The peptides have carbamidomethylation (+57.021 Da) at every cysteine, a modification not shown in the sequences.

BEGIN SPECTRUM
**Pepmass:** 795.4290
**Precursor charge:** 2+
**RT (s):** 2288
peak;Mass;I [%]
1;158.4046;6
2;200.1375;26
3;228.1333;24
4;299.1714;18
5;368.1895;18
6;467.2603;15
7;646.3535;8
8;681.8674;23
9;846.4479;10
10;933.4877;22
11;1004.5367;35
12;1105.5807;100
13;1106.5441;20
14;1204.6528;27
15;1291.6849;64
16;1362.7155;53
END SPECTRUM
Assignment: NLASVTASDLDTVKR 0.90
Modified residues: none | Monoisotopic mass: 1588.8420 Da | Precursor mass error: +0.9 ppm | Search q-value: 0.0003 | From protein: Bifunctional phosphoribosylaminoimidazole carboxylase/phosphoribosylaminoimidazole succinocarboxamide synthetase (Paics, Q9I7S8) | Organism: Drosophila melanogaster | Observed mass: 1588.843 Da
Marked peaks:
* 200.14 = a(2)+
* 228.13 = b(2)+
* 299.17 = b(3)+
* 368.19 = b(4)-H2O+
* 467.26 = y(8)++
* 646.35 = y(12)++
* 681.87 = y(13)++
* 933.49 = y(8)+
* 1004.54 = y(9)+
* 1105.58 = y(10)+
* 1204.65 = y(11)+
* 1291.68 = y(12)+
* 1362.72 = y(13)+

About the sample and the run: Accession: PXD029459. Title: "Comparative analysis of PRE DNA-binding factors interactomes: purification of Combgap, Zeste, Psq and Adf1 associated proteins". The analysed material came from Drosophila melanogaster. Experimental condition: strain: S2 cells; material: nuclear extract; extract: immunoprecipitation eluate. Peptides were produced with trypsin as the protease. Spectra from Orbitrap Fusion Lumos.